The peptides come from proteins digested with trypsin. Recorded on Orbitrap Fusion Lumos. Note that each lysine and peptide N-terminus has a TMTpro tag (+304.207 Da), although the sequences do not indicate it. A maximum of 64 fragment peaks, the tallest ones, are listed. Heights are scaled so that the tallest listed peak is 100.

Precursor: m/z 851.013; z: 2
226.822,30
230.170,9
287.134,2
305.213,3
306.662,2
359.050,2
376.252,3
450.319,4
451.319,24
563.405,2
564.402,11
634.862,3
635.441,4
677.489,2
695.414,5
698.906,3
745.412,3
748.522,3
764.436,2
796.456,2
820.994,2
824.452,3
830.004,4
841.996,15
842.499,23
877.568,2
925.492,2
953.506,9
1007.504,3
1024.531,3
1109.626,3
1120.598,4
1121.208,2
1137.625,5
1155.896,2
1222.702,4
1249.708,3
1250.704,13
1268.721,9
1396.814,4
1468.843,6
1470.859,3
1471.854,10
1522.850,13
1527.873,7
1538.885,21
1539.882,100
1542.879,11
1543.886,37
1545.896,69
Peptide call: AYREEAIIK
Conf.: high
Other possibilities: none found
Modified residues: only the fixed ones
Theoretical neutral mass: 1700.0118 Da
Explained intensity: 27%
Bonds covered: 7 of 8
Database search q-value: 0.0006
Neutral mass: 1700.011 Da
Order taken from the database: Y2-R3
Peak identities:
| m/z | ion |
|---|---|
| 305.213 | cleaved tag |
| 376.252 | b1 |
| 451.319 | y1 |
| 564.402 | y2 |
| 677.489 | y3 |
| 695.414 | b3 |
| 748.522 | y4 |
| 824.452 | b4 |
| 841.996 | p-H2O²⁺ |
| 842.499 | p-NH3²⁺ |
| 877.568 | y5 |
| 953.506 | b5 |
| 1007.504 | b6-NH3 |
| 1024.531 | b6 |
| 1109.626 | a7 |
| 1120.598 | b7-NH3 |
| 1137.625 | b7 |
| 1222.702 | a8 |
| 1250.704 | b8 |